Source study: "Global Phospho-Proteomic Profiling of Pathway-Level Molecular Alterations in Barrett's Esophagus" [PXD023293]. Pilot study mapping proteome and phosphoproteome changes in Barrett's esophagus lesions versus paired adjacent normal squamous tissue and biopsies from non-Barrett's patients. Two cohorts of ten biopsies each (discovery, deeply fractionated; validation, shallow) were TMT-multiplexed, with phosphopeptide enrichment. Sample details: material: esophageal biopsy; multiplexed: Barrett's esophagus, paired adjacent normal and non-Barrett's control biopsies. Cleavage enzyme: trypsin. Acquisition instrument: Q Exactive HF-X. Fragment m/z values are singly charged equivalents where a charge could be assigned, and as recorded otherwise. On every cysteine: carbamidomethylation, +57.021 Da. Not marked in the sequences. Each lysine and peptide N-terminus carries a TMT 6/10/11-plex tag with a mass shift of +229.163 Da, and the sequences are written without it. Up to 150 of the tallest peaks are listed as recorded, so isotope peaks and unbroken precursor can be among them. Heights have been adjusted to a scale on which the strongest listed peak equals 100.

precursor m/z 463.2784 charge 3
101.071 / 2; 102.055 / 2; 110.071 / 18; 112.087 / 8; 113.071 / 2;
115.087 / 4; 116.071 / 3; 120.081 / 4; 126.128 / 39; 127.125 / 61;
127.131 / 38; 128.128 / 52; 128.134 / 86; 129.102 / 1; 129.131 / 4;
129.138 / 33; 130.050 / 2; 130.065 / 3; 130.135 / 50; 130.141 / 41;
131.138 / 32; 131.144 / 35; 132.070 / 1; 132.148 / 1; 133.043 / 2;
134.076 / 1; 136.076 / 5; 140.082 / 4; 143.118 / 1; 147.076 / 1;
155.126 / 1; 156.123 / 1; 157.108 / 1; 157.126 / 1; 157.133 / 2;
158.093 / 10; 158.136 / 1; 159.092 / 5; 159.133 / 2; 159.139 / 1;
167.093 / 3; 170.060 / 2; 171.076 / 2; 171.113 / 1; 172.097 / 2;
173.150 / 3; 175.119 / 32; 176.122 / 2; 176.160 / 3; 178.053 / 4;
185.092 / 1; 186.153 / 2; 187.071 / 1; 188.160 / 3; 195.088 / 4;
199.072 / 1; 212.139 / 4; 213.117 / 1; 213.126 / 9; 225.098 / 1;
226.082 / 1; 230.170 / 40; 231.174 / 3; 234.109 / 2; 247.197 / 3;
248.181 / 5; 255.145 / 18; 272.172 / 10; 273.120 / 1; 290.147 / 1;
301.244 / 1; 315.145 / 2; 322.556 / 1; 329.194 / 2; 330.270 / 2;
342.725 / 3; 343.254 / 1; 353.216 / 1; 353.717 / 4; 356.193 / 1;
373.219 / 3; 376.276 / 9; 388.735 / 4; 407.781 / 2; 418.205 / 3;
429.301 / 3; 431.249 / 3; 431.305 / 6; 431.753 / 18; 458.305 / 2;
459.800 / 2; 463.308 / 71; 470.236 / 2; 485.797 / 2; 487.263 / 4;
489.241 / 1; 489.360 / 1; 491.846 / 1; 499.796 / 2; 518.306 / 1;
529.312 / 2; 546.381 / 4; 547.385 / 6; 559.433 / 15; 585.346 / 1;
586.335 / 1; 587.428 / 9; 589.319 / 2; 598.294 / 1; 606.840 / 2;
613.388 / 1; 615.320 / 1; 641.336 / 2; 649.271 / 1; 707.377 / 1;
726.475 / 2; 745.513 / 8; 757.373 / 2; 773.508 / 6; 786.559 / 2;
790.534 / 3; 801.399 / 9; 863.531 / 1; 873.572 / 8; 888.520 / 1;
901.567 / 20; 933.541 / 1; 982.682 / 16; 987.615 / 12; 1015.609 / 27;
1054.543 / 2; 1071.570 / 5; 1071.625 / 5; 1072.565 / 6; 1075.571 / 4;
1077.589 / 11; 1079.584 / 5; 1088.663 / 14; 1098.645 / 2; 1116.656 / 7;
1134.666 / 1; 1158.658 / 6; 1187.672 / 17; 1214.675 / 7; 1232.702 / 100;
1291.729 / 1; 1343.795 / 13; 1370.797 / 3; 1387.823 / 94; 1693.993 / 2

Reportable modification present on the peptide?
No modification to report.

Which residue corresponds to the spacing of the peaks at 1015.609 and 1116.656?
Taking the difference yields 101.047, in agreement with threonine (T), residue mass 101.048.

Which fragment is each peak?
y1 175.119, y2 272.172, y3 373.219, y4 487.263, y5 615.320, y6 801.399, b1 587.428, b2 773.508, b3 901.567, b4 1015.609, b5 1116.656, y1-H2O 157.108, y1-NH3 158.093, y2-NH3 255.145, y3-NH3 356.193, y4-NH3 470.236, y5-NH3 598.294, b4-NH3²⁺ 499.796, b5-H2O 1098.645, a1 559.433, a2 745.513, a3 873.572, a4 987.615, a5 1088.663, parent 1387.823, Q immonium 101.071, R-NH3 immonium 112.087, W immonium 159.092, whole tag 230.170, reporter ion 126.128, reporter ion 127.125, reporter ion 127.131, reporter ion 128.128, reporter ion 128.134, reporter ion 129.131, reporter ion 129.138, reporter ion 130.135, reporter ion 130.141, reporter ion 131.138, reporter ion 131.144, reporter ion M+1 132.148, y1 M+1 176.122, whole tag M+1 231.174

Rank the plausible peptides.
KWQNTPR
Probability: 0.99

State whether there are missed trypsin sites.
1, namely after K1.